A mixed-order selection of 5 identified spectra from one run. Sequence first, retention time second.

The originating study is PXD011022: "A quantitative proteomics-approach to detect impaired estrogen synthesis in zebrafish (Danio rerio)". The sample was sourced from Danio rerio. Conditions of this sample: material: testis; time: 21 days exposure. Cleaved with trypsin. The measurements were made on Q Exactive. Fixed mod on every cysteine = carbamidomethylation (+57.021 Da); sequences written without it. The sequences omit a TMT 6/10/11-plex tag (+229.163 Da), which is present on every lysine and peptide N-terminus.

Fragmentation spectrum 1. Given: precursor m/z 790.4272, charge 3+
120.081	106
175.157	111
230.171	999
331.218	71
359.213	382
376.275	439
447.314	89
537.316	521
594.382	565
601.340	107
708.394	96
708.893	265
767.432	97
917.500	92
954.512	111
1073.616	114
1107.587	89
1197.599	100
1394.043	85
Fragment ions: [(376.28, "y1"), (447.31, "y2"), (594.38, "y3"), (954.51, "y7"), (1197.60, "y10"), (359.21, "b1"), (601.34, "b3"), (1073.62, "b5"), (537.32, "b5 2+"), (708.39, "b9 2+"), (331.22, "a1"), (120.08, "F immonium"), (230.17, "cleaved tag")]
Peptide matches:
#1 ELEKDVAGDTSGDFAK (99%)
RT: 28.3 min

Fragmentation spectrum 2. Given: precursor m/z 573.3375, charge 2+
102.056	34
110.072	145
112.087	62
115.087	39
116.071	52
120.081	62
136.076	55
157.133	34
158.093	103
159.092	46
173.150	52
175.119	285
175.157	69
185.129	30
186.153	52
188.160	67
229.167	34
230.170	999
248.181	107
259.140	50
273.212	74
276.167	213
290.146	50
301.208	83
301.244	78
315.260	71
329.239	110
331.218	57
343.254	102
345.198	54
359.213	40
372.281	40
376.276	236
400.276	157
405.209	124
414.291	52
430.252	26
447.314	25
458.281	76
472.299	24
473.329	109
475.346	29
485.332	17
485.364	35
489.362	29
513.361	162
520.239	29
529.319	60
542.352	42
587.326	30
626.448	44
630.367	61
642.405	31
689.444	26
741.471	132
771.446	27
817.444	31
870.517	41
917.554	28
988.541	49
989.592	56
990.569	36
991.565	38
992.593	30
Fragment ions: [(175.12, "y1"), (276.17, "y2"), (405.21, "y3"), (520.24, "y4"), (817.44, "y7"), (329.24, "b1"), (400.28, "b2"), (513.36, "b3"), (626.45, "b4"), (741.47, "b5"), (870.52, "b6"), (158.09, "y1-NH3"), (259.14, "y2-NH3"), (301.24, "a1"), (372.28, "a2"), (485.36, "a3"), (102.06, "E immonium"), (112.09, "R-NH3 immonium"), (230.17, "cleaved tag")]
Peptide matches:
#1 VALIDETR (99%)
RT: 26.1 min

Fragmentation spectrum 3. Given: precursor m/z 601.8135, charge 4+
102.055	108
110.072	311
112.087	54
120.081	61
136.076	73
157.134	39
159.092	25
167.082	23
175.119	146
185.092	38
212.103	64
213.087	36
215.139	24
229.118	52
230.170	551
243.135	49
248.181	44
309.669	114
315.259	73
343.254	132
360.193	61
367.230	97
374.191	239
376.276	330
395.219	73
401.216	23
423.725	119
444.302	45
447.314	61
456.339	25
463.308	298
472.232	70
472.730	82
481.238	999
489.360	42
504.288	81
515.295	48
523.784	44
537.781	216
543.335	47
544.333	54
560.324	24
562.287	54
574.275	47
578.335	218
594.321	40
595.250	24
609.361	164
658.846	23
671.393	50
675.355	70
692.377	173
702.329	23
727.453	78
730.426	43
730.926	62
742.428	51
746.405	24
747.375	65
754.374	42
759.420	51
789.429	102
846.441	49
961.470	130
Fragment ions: [(376.28, "y1"), (463.31, "y2"), (578.34, "y3"), (692.38, "y4"), (789.43, "y5"), (395.22, "y5 2+"), (367.23, "b1"), (504.29, "b2"), (309.67, "b3 2+"), (747.38, "b4"), (374.19, "b4 2+"), (846.44, "b5"), (423.73, "b5 2+"), (961.47, "b6"), (481.24, "b6 2+"), (537.78, "b7 2+"), (594.32, "b8 2+"), (658.85, "b9 2+"), (560.32, "y3-H2O"), (675.36, "y4-NH3"), (472.23, "b6-H2O 2+"), (472.73, "b6-NH3 2+"), (185.09, "DP-CO internal"), (212.10, "PN internal"), (213.09, "DP internal"), (215.14, "LE-CO internal"), (229.12, "EV internal"), (243.14, "LE internal"), (102.06, "E immonium"), (110.07, "H immonium"), (230.17, "cleaved tag")]
Peptide matches:
#1 HHNEVDLLEAIDPNDSK (99%)
RT: 46.4 min

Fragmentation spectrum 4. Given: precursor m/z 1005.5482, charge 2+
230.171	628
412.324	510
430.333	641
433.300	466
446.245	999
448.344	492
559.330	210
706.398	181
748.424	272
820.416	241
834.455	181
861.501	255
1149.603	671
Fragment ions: [(433.30, "y2"), (748.42, "y4"), (861.50, "y5"), (446.25, "b2"), (559.33, "b3"), (706.40, "b4"), (834.46, "b5"), (1149.60, "b8"), (230.17, "cleaved tag")]
Peptide matches:
#1 TDIFQTVDLWEGK (99%)
RT: 105.1 min

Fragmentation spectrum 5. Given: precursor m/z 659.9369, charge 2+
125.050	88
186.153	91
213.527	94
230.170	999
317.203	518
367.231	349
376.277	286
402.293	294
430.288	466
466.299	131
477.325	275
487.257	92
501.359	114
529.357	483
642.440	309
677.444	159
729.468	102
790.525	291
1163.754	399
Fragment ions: [(376.28, "y1"), (477.33, "y2"), (677.44, "y4"), (790.53, "y5"), (317.20, "b1"), (430.29, "b2"), (529.36, "b3"), (642.44, "b4"), (729.47, "b5"), (402.29, "a2"), (501.36, "a3"), (230.17, "cleaved tag")]
Peptide matches:
#1 SLVLSITK (99%)
RT: 55.5 min